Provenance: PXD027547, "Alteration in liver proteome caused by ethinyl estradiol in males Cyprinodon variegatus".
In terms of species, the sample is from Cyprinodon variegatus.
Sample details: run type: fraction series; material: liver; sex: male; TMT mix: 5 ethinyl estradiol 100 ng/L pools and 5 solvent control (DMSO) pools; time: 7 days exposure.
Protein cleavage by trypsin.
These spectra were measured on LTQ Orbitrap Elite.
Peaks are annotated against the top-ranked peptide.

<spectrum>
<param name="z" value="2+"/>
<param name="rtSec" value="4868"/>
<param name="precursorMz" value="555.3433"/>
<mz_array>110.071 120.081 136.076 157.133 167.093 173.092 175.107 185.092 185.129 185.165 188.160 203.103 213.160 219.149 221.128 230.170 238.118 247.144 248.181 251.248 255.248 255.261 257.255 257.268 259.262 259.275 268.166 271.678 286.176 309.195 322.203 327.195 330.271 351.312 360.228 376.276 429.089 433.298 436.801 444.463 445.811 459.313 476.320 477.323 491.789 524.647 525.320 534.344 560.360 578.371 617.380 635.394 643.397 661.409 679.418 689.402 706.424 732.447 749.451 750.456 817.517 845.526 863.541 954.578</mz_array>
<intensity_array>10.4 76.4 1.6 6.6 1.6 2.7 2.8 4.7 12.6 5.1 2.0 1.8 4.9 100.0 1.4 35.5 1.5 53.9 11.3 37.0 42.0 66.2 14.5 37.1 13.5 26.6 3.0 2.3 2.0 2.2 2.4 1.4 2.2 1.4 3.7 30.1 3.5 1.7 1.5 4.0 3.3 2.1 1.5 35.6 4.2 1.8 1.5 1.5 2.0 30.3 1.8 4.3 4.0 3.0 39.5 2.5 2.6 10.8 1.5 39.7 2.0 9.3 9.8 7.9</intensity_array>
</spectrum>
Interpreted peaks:
- y1 +K[TMT6plex], 376.276
- y2 +T, 477.323
- y3 +T, 578.371
- y4 +T, 679.418
- y5 +A, 750.456
- y6 +I, 863.541
- b2 +FV, 247.144
- b3 +I, 360.228
- y2-H2O, 459.313
- y3-H2O, 560.360
- y4-H2O, 661.409
- y5-H2O, 732.447
- y6-H2O, 845.526
- a2, 219.149
- internal IA-CO, 157.133
- internal AT, 173.092
- internal TT-CO, 175.107
- internal TT-H2O, 185.092
- internal IA, 185.129
- internal VI-CO, 185.165
- internal TT, 203.103
- internal VI, 213.160
- internal IAT-H2O, 268.166
- internal IAT, 286.176
- immonium F, 120.081
- tag ion, 230.170
Peptide matches: {"FVIATTTK[TMT6plex]": "99%"}
PTMs: a TMT 6/10/11-plex tag on K8 | Formula: C49[13C]4H89N10[15N]O14 | Monoisotopic mass: 1108.6695 Da | Precursor mass error: +2.3 ppm | Intensity explained: 62% | Bond coverage: 6 of 7 | Protein match: Large ribosomal subunit protein eL6 (A0A3Q2EC37) | Order taken from the database: F1-V2